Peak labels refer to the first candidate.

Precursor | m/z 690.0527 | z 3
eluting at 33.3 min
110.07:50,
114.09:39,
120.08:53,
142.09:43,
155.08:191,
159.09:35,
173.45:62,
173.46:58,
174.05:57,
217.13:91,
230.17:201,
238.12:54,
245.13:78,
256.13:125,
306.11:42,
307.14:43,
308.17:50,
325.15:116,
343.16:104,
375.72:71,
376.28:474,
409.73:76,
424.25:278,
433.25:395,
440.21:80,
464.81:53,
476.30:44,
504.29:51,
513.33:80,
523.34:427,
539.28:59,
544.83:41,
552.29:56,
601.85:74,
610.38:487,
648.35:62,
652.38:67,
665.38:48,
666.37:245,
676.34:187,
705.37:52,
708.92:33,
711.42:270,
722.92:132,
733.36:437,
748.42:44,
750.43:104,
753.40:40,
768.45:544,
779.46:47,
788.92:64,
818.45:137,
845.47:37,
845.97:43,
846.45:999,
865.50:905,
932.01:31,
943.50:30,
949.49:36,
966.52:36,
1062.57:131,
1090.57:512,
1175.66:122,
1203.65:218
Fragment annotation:
y1 376.28
y2 523.34
y3 610.38
y4 711.42
y5 768.45
y6 865.50
y6(2+) 433.25
b1 142.09
b3 343.16
b4 440.21
b5 539.28
b6 676.34
b7 733.36
b8 846.45
b9 943.50
b10 1090.57
b11 1203.65
y5-18 750.43
y5-18(2+) 375.72
y6-18(2+) 424.25
b3-18 325.15
a1 114.09
a6 648.35
a7 705.37
a8 818.45
a10 1062.57
a11 1175.66
internal PG 155.08
internal PF-28 217.13
internal PGT-18 238.12
internal PF 245.13
internal PGT 256.13
internal HGL 308.17
internal PVHGL 504.29
imm(H) 110.07
imm(F) 120.08
intact tag 230.17
Call: (+42.01)-VSNPVHGLPFLPGTSFK(+229.16)
Confidence in the match: 98%
PTMs: acetylation on the N-terminus and a TMT 6/10/11-plex tag on K17
Error: +0.3 ppm
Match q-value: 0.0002
Protein: EF-hand domain-containing protein 1 (EFHC1, Q5JVL4)
Protein's organism: Homo sapiens
Precursor neutral mass: 2067.136 Da
Residues whose order the peaks leave open: S2-N3

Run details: The biological material was derived from Homo sapiens. The sample: material: sperm from semen; clinical group: normal. The protease here was trypsin. Instrument = Orbitrap Fusion; fragmentation = HCD.